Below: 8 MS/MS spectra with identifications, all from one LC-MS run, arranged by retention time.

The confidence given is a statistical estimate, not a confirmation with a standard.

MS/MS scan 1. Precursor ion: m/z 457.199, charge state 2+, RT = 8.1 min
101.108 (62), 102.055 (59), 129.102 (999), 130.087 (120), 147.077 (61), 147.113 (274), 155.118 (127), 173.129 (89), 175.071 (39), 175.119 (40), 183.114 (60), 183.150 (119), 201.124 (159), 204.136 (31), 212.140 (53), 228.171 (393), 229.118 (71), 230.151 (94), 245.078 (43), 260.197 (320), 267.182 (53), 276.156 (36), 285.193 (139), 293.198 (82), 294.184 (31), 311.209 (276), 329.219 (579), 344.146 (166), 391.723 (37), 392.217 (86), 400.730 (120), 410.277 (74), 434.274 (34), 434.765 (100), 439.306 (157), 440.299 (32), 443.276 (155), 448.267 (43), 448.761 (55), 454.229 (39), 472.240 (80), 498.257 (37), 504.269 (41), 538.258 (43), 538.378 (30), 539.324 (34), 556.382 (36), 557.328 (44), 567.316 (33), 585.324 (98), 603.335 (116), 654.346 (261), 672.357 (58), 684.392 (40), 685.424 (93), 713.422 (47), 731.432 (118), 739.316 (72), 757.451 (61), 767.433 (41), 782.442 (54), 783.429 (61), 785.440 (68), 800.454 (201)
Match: SSSNFDEK
ID confidence: 90%
PTMs: none
Elemental formula: C37H56N10O17
Matched intensity: 23%
Protein match: ATP/GTP-binding site motif A (P-loop) (MMP0755, Q6LZ74)
Stretches of unproven order: S3-D6
Peak assignments: 101.108 [imm. K], 102.055 [imm. E], 129.102 [y1-H2O], 130.087 [y1-NH3], 147.077 [a2], 147.113 [y1], 175.071 [b2], 276.156 [y2]

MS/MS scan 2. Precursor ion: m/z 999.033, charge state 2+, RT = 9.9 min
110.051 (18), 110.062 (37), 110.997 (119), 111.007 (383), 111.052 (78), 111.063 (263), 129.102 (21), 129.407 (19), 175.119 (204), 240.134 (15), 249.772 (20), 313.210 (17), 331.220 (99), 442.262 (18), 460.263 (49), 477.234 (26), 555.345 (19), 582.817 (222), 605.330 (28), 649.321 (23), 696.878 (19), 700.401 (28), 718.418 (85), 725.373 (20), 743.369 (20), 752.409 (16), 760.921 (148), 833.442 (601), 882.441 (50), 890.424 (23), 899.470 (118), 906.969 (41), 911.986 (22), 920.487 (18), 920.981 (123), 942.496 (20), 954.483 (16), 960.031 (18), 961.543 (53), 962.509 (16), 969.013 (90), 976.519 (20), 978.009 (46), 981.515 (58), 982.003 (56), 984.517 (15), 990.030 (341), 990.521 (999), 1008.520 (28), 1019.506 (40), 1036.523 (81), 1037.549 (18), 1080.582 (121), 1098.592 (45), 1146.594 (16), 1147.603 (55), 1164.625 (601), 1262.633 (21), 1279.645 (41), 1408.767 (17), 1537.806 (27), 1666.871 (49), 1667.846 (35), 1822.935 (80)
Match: IAYEKLDKHPVNEERR
ID confidence: 99%
PTMs: none
Elemental formula: C87H141N27O27
Matched intensity: 73%
Protein match: 2,3-bisphosphoglycerate-independent phosphoglycerate mutase (apgM, Q6LXB3)
Stretches of unproven order: Y3-E4, P10-N12
Peak assignments: 175.119 [y1], 313.210 [y2-H2O], 331.220 [y2], 460.263 [y3], 477.234 [b4], 582.817 [y9^2], 605.330 [b5], 696.878 [y11^2], 700.401 [b6-H2O], 718.418 [b6], 752.409 [y12-NH3^2], 760.921 [y12^2], 833.442 [b7], 882.441 [y7-NH3], 899.470 [y7], 906.969 [y14^2], 911.986 [b15^2], 942.496 [y15^2], 961.543 [b8], 990.030 [precursor-H2O^2], 990.521 [precursor-NH3^2], 1019.506 [y8-NH3], 1036.523 [y8], 1080.582 [b9-H2O], 1098.592 [b9], 1146.594 [y9-H2O], 1147.603 [y9-NH3], 1164.625 [y9], 1262.633 [y10-NH3], 1279.645 [y10], 1408.767 [b12], 1537.806 [b13], 1666.871 [b14], 1822.935 [b15]

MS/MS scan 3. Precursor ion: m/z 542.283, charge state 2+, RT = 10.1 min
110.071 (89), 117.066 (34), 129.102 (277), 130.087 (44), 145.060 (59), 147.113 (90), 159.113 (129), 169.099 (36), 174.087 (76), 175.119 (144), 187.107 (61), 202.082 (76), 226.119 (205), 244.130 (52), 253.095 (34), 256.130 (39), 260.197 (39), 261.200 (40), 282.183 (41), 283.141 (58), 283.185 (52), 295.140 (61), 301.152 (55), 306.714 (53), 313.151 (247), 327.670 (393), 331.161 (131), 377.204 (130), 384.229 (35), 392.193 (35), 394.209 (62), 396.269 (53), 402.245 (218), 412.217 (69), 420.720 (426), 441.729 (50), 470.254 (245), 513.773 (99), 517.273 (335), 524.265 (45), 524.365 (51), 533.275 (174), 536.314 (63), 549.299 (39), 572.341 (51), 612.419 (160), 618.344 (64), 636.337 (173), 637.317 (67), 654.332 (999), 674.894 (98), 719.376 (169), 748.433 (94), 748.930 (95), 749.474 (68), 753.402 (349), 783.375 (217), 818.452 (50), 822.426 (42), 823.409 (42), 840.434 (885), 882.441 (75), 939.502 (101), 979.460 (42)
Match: GSVSVHDNLR
ID confidence: 99%
PTMs: none
Elemental formula: C44H74N16O16
Matched intensity: 67%
Protein match: Elongation factor Tu, domain 2 (MMP0738, Q6LZ91)
Stretches of unproven order: N8-L9
Peak assignments: 110.071 [imm. H], 117.066 [a2], 145.060 [b2], 159.113 [int SV-CO], 169.099 [int SV-H2O], 175.119 [y1], 187.107 [int SV], 226.119 [b3-H2O], 244.130 [b3], 253.095 [int HD], 313.151 [b4-H2O], 327.670 [y5^2], 331.161 [b4], 377.204 [y6^2], 402.245 [y3], 412.217 [b5-H2O], 420.720 [y7^2], 470.254 [y8^2], 513.773 [y9^2], 517.273 [y4], 533.275 [precursor-H2O^2], 654.332 [y5], 753.402 [y6], 822.426 [y7-H2O], 823.409 [y7-NH3], 840.434 [y7], 939.502 [y8]
Likely interfering peptide: NSVM[Oxidation]SAM[Oxidation]LAK (2+), giving 147.113 [y1], 202.082 [b2], 301.152 [b3], 636.337 [y6], 783.375 [y7], 882.441 [y8]

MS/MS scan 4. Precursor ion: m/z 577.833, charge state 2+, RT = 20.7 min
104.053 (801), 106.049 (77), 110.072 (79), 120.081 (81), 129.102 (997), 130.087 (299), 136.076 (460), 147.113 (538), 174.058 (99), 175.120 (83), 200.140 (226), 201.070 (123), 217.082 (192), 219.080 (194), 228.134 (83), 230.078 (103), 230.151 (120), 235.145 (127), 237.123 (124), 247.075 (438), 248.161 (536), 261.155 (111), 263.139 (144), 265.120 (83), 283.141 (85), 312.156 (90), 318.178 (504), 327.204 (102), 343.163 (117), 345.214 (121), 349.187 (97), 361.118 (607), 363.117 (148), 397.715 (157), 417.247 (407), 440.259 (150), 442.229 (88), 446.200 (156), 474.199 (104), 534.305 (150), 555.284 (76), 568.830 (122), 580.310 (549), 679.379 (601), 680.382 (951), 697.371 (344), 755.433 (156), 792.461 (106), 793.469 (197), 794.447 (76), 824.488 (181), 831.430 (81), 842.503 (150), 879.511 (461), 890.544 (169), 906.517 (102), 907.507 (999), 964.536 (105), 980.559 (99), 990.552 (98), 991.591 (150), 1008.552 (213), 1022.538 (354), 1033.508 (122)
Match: YTLRYPITK
ID confidence: 99%
PTMs: none
Elemental formula: C55H87N13O14
Matched intensity: 40%
Protein match: Isoleucine--tRNA ligase (ileS, Q6LX78)
Stretches of unproven order: L3-R4
Peak assignments: 129.102 [y1-H2O], 130.087 [y1-NH3], 136.076 [imm. Y], 147.113 [y1], 230.151 [y2-H2O], 237.123 [a2], 248.161 [y2], 265.120 [b2], 349.187 [b5^2], 397.715 [b6^2], 534.305 [b4], 568.830 [precursor-H2O^2], 697.371 [b5], 879.511 [a7], 890.544 [y7], 907.507 [b7], 980.559 [a8], 990.552 [b8-H2O], 991.591 [y8], 1008.552 [b8]
Likely interfering peptide: MDNIVYVGNK (2+), giving 247.075 [b2], 261.155 [y2], 318.178 [y3], 361.118 [b3], 417.247 [y4], 580.310 [y5], 679.379 [y6], 792.461 [y7]

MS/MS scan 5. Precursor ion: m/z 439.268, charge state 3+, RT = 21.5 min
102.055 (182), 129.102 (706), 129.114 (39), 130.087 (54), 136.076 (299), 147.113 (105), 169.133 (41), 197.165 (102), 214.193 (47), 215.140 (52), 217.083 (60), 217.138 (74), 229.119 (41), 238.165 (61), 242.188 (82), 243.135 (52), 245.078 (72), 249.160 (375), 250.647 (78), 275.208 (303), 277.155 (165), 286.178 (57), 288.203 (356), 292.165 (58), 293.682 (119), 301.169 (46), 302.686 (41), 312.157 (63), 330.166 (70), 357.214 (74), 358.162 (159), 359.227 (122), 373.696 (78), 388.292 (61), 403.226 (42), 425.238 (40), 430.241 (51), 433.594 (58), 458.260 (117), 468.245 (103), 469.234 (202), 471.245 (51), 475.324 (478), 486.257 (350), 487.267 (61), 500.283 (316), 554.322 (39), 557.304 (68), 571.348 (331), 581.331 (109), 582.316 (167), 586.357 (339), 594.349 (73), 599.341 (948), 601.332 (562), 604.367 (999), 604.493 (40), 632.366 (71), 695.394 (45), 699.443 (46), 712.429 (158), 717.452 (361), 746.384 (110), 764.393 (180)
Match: KIDEIIESIKK
ID confidence: 99%
PTMs: none
Elemental formula: C59H106N14O19
Matched intensity: 69%
Protein match: Methyl-coenzyme M reductase operon protein C (mcrC, Q6LWZ7)
Stretches of unproven order: none
Peak assignments: 102.055 [imm. E], 129.102 [y1-H2O], 130.087 [y1-NH3], 147.113 [y1], 214.193 [a2], 215.140 [int EI-CO], 217.083 [int ES], 229.119 [int ID], 238.165 [y4^2], 242.188 [b2], 243.135 [int EI], 245.078 [int DE], 275.208 [y2], 293.682 [y5-H2O^2], 302.686 [y5^2], 312.157 [int IES-H2O], 330.166 [int IES], 357.214 [b3], 358.162 [int IDE], 359.227 [y6^2], 388.292 [y3], 433.594 [precursor-NH3^3], 458.260 [a4], 468.245 [b4-H2O], 469.234 [b4-NH3], 471.245 [int IDEI], 475.324 [y4], 486.257 [b4], 571.348 [a5], 581.331 [b5-H2O], 582.316 [b5-NH3], 586.357 [y5-H2O], 594.349 [y10^2], 599.341 [b5], 604.367 [y5], 695.394 [b6-NH3], 699.443 [y6-H2O], 712.429 [b6], 717.452 [y6]

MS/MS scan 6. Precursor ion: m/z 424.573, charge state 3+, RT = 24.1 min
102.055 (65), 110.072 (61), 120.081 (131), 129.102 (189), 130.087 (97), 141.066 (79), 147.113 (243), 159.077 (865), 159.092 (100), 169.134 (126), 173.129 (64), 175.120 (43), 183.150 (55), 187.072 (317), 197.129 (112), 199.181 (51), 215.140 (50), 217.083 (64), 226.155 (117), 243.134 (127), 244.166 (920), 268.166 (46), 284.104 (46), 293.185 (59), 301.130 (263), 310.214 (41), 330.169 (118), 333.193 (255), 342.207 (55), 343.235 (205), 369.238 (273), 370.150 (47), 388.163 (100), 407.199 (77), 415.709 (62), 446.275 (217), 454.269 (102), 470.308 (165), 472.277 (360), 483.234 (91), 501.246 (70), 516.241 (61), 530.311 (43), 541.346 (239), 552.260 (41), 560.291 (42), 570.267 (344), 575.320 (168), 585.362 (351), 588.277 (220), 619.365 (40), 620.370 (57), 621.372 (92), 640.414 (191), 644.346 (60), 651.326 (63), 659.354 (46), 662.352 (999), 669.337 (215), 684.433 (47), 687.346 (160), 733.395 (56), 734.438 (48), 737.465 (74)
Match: YHSLSVLEVPK
ID confidence: 99%
PTMs: none
Elemental formula: C59H94N14O17
Matched intensity: 43%
Protein match: anthranilate synthase (trpG, Q6LYI6)
Stretches of unproven order: Y1-H2
Peak assignments: 102.055 [imm. E], 110.072 [imm. H], 129.102 [y1-H2O], 130.087 [y1-NH3], 147.113 [y1], 226.155 [y2-H2O], 244.166 [y2], 293.185 [y5^2], 301.130 [b2], 343.235 [y3], 370.150 [b3-H2O], 388.163 [b3], 454.269 [y4-H2O], 472.277 [y4], 483.234 [b4-H2O], 501.246 [b4], 570.267 [b5-H2O], 585.362 [y5], 588.277 [b5], 659.354 [a6], 669.337 [b6-H2O], 684.433 [y6], 687.346 [b6]

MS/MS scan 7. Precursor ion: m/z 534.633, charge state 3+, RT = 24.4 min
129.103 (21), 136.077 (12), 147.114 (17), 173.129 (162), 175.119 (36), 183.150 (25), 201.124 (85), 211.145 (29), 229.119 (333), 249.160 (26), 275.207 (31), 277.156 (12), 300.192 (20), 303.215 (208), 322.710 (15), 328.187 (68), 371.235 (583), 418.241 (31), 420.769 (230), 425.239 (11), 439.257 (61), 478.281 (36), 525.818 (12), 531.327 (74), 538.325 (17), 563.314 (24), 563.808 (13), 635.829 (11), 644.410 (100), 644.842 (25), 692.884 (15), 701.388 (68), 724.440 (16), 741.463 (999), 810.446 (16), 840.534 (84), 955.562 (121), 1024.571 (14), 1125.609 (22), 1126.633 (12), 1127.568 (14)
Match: SILYTTLKEYDKK
ID confidence: 90%
PTMs: none
Elemental formula: C74H120N16O23
Matched intensity: 14%
Protein match: Anaerobic Ribonucleoside-triphosphate reductase (nrdD, Q6M0P2)
Stretches of unproven order: S1-I2, T6-L7, K8-E9, Y10-D11
Peak assignments: 129.103 [y1-H2O], 136.077 [imm. Y], 147.114 [y1], 173.129 [a2], 201.124 [b2], 275.207 [y2], 277.156 [y4^2], 563.314 [y9^2], 635.829 [y10-H2O^2], 644.842 [y10^2], 692.884 [y11-NH3^2], 701.388 [y11^2], 810.446 [y6], 1024.571 [y8], 1125.609 [y9]
Likely interfering peptide: IDVPLIDKR (2+), giving 175.119 [y1], 229.119 [b2], 303.215 [y2], 328.187 [b3], 418.241 [y3], 425.239 [b4], 531.327 [y4], 538.325 [b5], 644.410 [y5], 741.463 [y6], 840.534 [y7], 955.562 [y8]

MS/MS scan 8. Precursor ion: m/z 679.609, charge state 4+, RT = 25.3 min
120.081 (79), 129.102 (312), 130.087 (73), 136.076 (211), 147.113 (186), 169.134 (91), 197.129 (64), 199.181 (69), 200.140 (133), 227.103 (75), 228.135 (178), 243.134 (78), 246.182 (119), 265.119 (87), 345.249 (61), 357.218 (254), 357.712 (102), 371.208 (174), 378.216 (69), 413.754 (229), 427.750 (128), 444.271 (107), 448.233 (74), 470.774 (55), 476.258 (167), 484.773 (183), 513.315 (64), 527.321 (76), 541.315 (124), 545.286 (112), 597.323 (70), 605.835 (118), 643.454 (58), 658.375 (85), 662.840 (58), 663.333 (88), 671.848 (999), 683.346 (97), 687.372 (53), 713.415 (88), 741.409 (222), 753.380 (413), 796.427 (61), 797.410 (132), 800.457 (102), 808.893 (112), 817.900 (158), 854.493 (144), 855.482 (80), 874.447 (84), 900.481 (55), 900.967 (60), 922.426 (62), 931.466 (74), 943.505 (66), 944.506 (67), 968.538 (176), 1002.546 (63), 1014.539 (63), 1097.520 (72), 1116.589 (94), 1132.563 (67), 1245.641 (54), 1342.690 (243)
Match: RKEMPVLNIEYPENDEDAKVVVK
ID confidence: 99%
PTMs: none
Elemental formula: C119H195N31O39S
Matched intensity: 72%
Protein match: Conserved hypothetical archaeal protein (MMP0312, Q6M0F9)
Stretches of unproven order: R1-M4, P5-V6, D15-D17, A18-V20
Peak assignments: 129.102 [y1-H2O], 130.087 [y1-NH3], 136.076 [imm. Y], 147.113 [y1], 169.134 [int PV-CO], 197.129 [int PV], 200.140 [int AK], 227.103 [int PE], 228.135 [int LN], 243.134 [int IE], 246.182 [y2], 345.249 [y3], 371.208 [b6^2], 427.750 [b7^2], 448.233 [y12^3], 476.258 [b8-NH3^2], 484.773 [b8^2], 541.315 [b9^2], 545.286 [b4], 597.323 [b10-NH3^2], 605.835 [b10^2], 643.454 [y6], 662.840 [y12-H2O^2], 663.333 [y12-NH3^2], 671.848 [y12^2], 687.372 [b11^2], 713.415 [a6], 741.409 [b6], 753.380 [y13^2], 808.893 [y14-H2O^2], 817.900 [y14^2], 854.493 [b7], 874.447 [y15^2], 931.466 [y16^2], 968.538 [b8], 1002.546 [y9], 1116.589 [y10], 1245.641 [y11], 1342.690 [y12]

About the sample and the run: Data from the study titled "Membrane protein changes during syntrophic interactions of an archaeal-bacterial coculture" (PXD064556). The study covers Nitratidesulfovibrio vulgaris str. Hildenborough and Methanococcus maripaludis S2. The proteins were cleaved with trypsin. Peptides were fragmented with HCD and the spectra were recorded on Orbitrap Exploris 480.